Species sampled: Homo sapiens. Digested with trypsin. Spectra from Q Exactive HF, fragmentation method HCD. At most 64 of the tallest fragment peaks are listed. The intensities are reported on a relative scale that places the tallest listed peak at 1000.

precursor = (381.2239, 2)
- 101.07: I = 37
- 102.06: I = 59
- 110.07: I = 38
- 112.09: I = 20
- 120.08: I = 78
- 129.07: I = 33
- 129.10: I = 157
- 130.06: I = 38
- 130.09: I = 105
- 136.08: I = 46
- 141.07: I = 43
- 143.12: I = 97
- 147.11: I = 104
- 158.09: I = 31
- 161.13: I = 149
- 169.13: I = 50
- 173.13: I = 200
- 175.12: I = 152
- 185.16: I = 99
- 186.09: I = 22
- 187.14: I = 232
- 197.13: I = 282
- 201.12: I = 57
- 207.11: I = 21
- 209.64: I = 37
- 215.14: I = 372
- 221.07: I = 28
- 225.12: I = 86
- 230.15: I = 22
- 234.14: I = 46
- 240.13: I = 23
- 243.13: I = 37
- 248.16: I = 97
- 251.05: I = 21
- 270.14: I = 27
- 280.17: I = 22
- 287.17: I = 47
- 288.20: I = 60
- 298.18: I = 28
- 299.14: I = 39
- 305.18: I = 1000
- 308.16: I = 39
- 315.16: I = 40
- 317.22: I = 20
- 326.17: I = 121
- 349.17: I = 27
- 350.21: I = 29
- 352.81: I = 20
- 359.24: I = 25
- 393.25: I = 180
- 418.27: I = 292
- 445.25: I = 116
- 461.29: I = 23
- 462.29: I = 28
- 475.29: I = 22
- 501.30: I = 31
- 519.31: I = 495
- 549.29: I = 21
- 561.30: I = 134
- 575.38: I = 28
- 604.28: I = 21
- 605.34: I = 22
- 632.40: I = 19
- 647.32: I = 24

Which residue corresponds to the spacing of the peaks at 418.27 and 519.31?
The match is threonine (T): gap 101.04, residue mass 101.05.

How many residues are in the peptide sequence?
It contains 7 residues.

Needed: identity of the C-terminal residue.
Lysine, written K.

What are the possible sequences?
ELTLASK (prob. 0.98)

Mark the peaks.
{"305.18": "y3", "519.31": "y5", "215.14": "a2", "418.27": "y4", "129.10": "y1-H2O", "326.17": "b3-H2O", "130.09": "y1-NH3", "147.11": "y1", "225.12": "b2-H2O", "102.06": "a1", "201.12": "y4-NH3(2+)", "287.17": "y3-H2O", "234.14": "y2", "243.13": "b2", "209.64": "y4(2+)", "501.30": "y5-H2O", "632.40": "y6"}

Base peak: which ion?
The ion observed at m/z 305.18 is y3. It represents the last 3 residues (ASK), charge 1+.

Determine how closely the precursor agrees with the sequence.
The theoretical m/z is 381.2238, which gives an error of +0.2 ppm.

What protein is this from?
Pre-mRNA cleavage complex 2 protein Pcf11 (PCF11, O94913), residues 655 to 661.